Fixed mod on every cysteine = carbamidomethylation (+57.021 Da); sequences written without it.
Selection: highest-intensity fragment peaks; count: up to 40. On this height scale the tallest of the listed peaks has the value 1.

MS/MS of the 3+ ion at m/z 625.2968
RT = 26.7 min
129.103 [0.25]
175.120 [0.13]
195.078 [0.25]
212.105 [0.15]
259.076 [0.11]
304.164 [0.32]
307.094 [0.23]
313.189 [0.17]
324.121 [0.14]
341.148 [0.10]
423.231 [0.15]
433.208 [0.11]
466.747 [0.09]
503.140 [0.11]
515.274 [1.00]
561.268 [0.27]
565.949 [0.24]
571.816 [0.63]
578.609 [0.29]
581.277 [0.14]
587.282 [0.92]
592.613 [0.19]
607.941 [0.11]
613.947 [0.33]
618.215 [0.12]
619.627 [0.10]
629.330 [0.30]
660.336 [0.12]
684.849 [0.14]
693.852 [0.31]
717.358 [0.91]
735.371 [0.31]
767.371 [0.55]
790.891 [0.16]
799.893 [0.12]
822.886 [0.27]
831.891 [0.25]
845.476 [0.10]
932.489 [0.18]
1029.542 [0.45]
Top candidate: NPEM[Oxidation]EDLPSKGVQEER - 99%
Modified residues: oxidation on M4; Elemental formula: C76H124N22O31S; Theoretical neutral mass: 1872.8524 Da; Error: +8.6 ppm; Matched intensity: 79%; Protein: Nuclear valosin-containing protein-like (NVL, O15381); Protein's organism: Homo sapiens; Measured neutral mass: 1872.869 Da; Order not fixed by the main ion series: none
Labelled peaks: 515.274 y9^2, 587.282 y15^3, 717.358 y6, 571.816 y10^2, 767.371 y13^2, 1029.542 y9, 304.164 y2, 735.371 y13-CH4SO^2, 693.852 y12^2, 629.330 y11^2, 822.886 y14-H2O^2, 561.268 y4, 831.891 y14^2, 195.078 b2-NH3, 932.489 y8, 313.189 PSK internal, 212.105 b2, 423.231 y7^2, 684.849 y12-H2O^2, 324.121 b3-NH3, 175.120 y1, 660.336 y5, 799.893 y14-CH4SO^2, 618.215 PEM[Oxidation]ED internal, 433.208 y3, 341.148 b3, 619.627 p-NH3^3, 466.747 y8^2

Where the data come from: The specimen is from Homo sapiens. enzyme=trypsin. Acquired with HCD fragmentation.